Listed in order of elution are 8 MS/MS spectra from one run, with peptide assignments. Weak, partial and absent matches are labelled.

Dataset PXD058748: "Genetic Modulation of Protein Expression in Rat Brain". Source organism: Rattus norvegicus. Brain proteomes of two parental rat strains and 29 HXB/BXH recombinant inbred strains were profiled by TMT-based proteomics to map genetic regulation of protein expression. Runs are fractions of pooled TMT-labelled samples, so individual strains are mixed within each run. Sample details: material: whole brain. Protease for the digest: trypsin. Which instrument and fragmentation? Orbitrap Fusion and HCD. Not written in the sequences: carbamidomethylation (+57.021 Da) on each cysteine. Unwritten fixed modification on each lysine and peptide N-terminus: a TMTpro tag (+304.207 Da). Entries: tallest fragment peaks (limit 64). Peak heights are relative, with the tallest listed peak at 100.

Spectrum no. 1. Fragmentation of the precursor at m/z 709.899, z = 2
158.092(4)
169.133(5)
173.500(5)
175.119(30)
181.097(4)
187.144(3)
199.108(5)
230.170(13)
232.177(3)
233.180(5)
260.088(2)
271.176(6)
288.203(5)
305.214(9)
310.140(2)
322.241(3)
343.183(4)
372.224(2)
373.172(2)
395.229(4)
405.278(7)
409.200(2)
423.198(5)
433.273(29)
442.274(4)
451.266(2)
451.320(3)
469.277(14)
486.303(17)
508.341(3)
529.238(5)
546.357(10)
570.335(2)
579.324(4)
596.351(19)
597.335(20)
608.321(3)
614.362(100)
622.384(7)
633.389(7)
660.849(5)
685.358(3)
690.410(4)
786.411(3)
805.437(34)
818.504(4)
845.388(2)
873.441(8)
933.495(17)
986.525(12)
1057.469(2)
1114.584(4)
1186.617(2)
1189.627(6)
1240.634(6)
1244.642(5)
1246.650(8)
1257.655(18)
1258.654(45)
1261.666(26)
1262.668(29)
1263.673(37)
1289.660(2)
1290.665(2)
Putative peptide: QLSGDQPTIR
How sure: very high
Mods: only the fixed ones; Monoisotopic mass: 1417.7850 Da; Bond coverage: 8 of 9; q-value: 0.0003; Species: Rattus norvegicus; Order not shown by the fragments: P7-T8
Ions assigned:
  158.092 y1-NH3
  175.119 y1
  181.097 internal PT-H2O
  199.108 internal PT
  260.088 internal SGD
  271.176 y2-NH3
  288.203 y2
  305.214 intact tag
  372.224 y3-NH3
  373.172 internal LSGD
  405.278 a1
  433.273 b1
  469.277 y4-NH3
  486.303 y4
  546.357 b2
  596.351 y5-H2O
  597.335 y5-NH3
  614.362 y5
  633.389 b3
  690.410 b4
  786.411 y7
  805.437 b5
  873.441 y8
  933.495 b6
  986.525 y9
Another precursor seems to contribute: HNECPDPGVPVNGK/3 at m/z 710.04, with y1 451.320, y2 508.341, y3 622.384, b3 685.358, y5 818.504, b4 845.388, b6 1057.469

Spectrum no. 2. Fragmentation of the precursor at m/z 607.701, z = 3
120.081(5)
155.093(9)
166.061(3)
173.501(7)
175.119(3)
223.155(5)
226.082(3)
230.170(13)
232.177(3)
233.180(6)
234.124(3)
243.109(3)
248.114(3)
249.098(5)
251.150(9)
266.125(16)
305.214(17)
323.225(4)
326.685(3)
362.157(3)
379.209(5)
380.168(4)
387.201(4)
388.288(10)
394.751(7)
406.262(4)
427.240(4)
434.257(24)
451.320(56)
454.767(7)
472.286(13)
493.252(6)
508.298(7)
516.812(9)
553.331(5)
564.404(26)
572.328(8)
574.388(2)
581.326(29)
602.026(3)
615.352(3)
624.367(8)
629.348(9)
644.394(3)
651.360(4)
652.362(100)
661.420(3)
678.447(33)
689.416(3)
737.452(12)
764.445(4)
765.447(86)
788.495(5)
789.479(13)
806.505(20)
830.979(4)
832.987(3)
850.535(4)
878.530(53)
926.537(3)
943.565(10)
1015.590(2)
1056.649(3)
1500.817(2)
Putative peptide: EFAILHQNLK
How sure: very high
Mods: only the fixed ones; Monoisotopic mass: 1820.0805 Da; Bond coverage: 9 of 9; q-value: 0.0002; Species: Rattus norvegicus; Order not shown by the fragments: none
Ions assigned:
  120.081 imm. F
  223.155 internal LH-CO
  243.109 internal QN
  251.150 internal LH
  266.125 internal HQ
  305.214 intact tag
  379.209 internal LHQ
  380.168 internal HQN
  406.262 a1
  434.257 b1
  451.320 y1
  472.286 y5 2+
  493.252 internal LHQN
  508.298 b6 2+
  553.331 a2
  564.404 y2
  572.328 b7 2+
  581.326 b2
  602.026 prec-NH3 3+
  624.367 a3
  629.348 b8 2+
  652.362 b3
  661.420 y3-NH3
  678.447 y3
  737.452 a4
  765.447 b4
  788.495 y4-H2O
  789.479 y4-NH3
  806.505 y4
  850.535 a5
  878.530 b5
  926.537 y5-NH3
  943.565 y5
  1015.590 b6
  1056.649 y6

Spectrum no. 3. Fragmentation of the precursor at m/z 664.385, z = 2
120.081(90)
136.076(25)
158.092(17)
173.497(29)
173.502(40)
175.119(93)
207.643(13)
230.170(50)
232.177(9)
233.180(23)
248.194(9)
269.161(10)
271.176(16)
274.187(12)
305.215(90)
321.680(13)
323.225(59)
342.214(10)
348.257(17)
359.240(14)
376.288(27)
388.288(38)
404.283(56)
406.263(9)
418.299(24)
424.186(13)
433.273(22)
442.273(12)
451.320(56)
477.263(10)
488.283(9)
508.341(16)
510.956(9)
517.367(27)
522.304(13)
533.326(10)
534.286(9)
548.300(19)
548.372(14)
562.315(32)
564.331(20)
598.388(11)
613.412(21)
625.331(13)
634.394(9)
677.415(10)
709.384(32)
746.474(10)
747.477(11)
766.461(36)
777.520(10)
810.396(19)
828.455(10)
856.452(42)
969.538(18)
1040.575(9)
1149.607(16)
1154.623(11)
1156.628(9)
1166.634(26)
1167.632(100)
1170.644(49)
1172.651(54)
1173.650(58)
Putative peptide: QEFFIALR
How sure: very high
Mods: only the fixed ones; Monoisotopic mass: 1326.7621 Da; Bond coverage: 7 of 7; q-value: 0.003; Species: Rattus norvegicus; Order not shown by the fragments: none
Ions assigned:
  120.081 imm. F
  158.092 y1-NH3
  175.119 y1
  271.176 y2-NH3
  305.215 intact tag
  342.214 y3-NH3
  359.240 y3
  424.186 internal EFF
  433.273 b1
  562.315 b2
  709.384 b3
  766.461 y6
  828.455 a4
  856.452 b4
  969.538 b5
  1040.575 b6

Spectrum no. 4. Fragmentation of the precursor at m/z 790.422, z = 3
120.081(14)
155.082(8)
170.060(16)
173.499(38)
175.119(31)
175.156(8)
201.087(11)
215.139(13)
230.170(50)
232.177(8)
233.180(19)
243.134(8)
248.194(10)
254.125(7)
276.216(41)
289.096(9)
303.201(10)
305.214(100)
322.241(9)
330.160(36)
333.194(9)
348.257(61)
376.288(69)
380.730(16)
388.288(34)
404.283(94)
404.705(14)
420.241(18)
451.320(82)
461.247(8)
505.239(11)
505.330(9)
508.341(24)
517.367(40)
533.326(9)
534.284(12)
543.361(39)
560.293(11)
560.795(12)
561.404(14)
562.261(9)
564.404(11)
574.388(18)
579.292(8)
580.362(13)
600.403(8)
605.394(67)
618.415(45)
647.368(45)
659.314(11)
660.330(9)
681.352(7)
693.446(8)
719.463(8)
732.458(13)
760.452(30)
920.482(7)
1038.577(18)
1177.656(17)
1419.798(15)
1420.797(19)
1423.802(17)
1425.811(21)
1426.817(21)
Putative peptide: DLNLCQAELEADLEK
How sure: high
Mods: only the fixed ones; Monoisotopic mass: 2368.2441 Da; Bond coverage: 8 of 14; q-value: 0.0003; Species: Rattus norvegicus; Order not shown by the fragments: Q6-D12
Ions assigned:
  305.214 intact tag
  420.241 b1
  451.320 y1
  505.330 a2
  533.326 b2
  580.362 y2
  647.368 b3
  693.446 y3
  732.458 a4
  760.452 b4
  920.482 b5

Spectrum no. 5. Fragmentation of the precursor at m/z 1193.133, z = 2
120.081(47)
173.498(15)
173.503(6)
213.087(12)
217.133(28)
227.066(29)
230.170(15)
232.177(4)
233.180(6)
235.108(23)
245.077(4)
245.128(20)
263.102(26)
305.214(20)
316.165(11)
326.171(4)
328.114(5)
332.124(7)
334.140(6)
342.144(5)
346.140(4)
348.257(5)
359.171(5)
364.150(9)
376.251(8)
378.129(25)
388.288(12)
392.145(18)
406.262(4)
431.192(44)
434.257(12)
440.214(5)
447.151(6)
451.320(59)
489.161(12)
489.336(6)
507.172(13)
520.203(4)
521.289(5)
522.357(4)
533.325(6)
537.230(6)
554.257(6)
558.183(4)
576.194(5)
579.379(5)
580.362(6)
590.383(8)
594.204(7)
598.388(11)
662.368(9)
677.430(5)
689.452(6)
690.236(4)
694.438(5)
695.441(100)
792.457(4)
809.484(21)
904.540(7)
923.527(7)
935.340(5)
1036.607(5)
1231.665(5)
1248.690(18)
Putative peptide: ESWLTGEEIEDIVEK
How sure: low
Ions assigned:
  305.214 intact tag
  406.262 a1
  434.257 b1
  451.320 y1
  521.289 b2
  580.362 y2

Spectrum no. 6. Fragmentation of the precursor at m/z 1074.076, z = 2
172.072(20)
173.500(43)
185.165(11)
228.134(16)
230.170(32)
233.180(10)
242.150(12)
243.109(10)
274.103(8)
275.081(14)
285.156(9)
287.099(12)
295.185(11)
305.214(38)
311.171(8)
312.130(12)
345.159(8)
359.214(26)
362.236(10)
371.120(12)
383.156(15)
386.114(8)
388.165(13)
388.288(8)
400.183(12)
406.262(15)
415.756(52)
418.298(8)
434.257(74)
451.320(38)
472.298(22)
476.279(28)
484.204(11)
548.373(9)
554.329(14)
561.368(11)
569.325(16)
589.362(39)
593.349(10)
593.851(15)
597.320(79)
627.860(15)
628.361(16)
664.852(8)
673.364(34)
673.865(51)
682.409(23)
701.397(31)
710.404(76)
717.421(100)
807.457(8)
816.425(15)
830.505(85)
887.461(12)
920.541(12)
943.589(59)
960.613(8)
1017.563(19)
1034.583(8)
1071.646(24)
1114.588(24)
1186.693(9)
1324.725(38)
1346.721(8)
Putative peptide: GNLQLLQNCLAVLNGDT
How sure: high
Mods: only the fixed ones; Monoisotopic mass: 2146.1377 Da; Bond coverage: 7 of 16; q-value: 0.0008; Species: Rattus norvegicus; Order not shown by the fragments: N8-T17
Ions assigned:
  274.103 y3-H2O
  285.156 internal LNG
  287.099 internal NGD
  305.214 intact tag
  345.159 internal CLA
  362.236 b1
  388.165 internal NCL
  400.183 internal LNGD
  476.279 b2
  561.368 a3
  589.362 b3
  717.421 b4
  830.505 b5
  943.589 b6
  1071.646 b7

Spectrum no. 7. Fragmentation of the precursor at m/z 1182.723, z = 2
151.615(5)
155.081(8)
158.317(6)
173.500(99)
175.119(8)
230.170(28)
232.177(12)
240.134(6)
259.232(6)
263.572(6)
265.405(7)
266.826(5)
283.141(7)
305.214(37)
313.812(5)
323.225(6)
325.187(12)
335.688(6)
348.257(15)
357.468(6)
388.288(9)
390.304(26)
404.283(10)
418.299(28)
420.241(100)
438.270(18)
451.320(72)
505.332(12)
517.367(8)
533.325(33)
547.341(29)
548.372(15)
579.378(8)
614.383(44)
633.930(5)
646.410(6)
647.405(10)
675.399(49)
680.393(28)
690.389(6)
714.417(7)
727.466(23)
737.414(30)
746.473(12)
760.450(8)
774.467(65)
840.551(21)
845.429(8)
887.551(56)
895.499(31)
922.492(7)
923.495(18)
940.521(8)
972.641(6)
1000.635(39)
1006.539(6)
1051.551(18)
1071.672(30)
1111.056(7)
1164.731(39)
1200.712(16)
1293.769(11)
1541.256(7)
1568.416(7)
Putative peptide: IEQVILAEPGAVLLYK
How sure: very high
Mods: only the fixed ones; Monoisotopic mass: 2363.4325 Da; Bond coverage: 12 of 15; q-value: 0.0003; Species: Rattus norvegicus; Order not shown by the fragments: P9-V12
Ions assigned:
  155.081 internal PG
  305.214 intact tag
  325.187 internal PGAV
  390.304 a1
  418.299 b1
  438.270 internal PGAVL
  451.320 y1
  547.341 b2
  614.383 y2
  647.405 a3
  675.399 b3
  727.466 y3
  746.473 a4
  774.467 b4
  840.551 y4
  887.551 b5
  972.641 a6
  1000.635 b6
  1071.672 b7
  1164.731 y8
  1200.712 b8
  1293.769 y9

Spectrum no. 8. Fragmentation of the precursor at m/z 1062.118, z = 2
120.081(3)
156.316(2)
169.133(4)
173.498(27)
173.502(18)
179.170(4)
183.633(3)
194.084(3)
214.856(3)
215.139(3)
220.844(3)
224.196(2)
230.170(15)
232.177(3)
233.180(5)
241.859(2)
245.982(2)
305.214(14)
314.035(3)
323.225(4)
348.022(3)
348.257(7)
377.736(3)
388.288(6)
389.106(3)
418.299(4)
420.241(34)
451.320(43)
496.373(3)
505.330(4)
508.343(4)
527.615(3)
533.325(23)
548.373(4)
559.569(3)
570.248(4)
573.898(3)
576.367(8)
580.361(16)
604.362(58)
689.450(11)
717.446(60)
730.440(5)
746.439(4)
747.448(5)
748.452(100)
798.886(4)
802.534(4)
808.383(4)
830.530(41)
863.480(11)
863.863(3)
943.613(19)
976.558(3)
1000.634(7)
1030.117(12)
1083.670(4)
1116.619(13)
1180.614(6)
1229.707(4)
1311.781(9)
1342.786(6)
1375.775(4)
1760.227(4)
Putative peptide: DLAILLGM(+15.99)LDPAEK
How sure: very high
Mods: oxidation on M8; Monoisotopic mass: 2122.2205 Da; Bond coverage: 12 of 13; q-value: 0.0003; Species: Rattus norvegicus; Order not shown by the fragments: P11-A12
Ions assigned:
  305.214 intact tag
  420.241 b1
  451.320 y1
  505.330 a2
  533.325 b2
  576.367 a3
  580.361 y2
  604.362 b3
  689.450 a4
  717.446 b4
  730.440 y4-H2O
  748.452 y4
  802.534 a5
  830.530 b5
  863.480 y5
  943.613 b6
  976.558 y6
  1000.634 b7
  1030.117 prec-CH4SO 2+
  1083.670 b8-CH4SO
  1116.619 y8-CH4SO
  1180.614 y8
  1229.707 y9-CH4SO
  1311.781 b10-CH4SO
  1342.786 y10-CH4SO
  1375.775 b10